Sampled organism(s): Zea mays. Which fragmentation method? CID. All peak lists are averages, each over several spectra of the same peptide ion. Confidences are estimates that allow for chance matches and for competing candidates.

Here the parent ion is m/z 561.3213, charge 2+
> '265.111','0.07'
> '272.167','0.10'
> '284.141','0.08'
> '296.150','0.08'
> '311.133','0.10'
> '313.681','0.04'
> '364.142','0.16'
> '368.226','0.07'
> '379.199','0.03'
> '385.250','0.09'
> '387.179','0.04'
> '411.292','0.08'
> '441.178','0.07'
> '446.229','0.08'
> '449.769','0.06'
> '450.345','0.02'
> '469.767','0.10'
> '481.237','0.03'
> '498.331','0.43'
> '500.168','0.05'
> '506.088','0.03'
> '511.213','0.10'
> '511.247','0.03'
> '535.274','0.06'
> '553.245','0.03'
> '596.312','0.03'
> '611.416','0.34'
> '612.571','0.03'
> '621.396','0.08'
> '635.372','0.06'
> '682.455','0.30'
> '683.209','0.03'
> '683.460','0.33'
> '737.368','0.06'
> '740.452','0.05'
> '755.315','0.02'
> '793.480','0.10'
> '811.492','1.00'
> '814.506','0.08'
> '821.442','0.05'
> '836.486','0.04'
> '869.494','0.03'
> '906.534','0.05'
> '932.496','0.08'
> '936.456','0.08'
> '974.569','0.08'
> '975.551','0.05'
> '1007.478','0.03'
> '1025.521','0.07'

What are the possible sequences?
FYEAILLPR (almost certain)

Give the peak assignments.
272.167 (y2); 311.133 (b2); 364.142 (internal YEA); 368.226 (y3-NH3); 385.250 (y3); 411.292 (internal AILL); 498.331 (y4); 511.213 (b4); 611.416 (y5); 682.455 (y6); 737.368 (b6); 793.480 (y7-H2O); 811.492 (y7); 974.569 (y8)

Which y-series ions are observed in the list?
y2, y3, y4, y5, y6, y7 and y8.

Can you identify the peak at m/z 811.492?
m/z 811.492 is identified as y7, representing the last 7 residues (EAILLPR), charge 1+.

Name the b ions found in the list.
b2, b4 and b6.